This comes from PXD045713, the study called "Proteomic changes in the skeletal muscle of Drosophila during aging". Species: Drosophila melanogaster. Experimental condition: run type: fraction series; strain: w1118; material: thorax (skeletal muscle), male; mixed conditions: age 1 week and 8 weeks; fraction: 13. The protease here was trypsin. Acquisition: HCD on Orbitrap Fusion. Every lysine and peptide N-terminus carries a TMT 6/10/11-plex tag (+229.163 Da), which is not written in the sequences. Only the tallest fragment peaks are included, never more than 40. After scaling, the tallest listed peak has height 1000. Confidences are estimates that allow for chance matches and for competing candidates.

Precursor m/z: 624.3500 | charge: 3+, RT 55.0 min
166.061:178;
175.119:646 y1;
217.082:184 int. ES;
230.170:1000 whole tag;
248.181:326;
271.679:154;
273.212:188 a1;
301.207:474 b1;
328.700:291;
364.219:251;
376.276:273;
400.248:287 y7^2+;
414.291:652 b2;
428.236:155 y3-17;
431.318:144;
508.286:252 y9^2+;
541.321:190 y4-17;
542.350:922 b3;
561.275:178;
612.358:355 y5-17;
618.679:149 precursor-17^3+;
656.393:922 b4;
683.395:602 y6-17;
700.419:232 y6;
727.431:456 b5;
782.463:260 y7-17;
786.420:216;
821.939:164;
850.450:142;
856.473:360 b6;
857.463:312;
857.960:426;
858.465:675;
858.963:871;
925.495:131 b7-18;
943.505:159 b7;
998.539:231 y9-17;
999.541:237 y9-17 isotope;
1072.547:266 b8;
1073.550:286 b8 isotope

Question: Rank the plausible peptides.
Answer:
1) ALQNAESEVAALNRR: near certain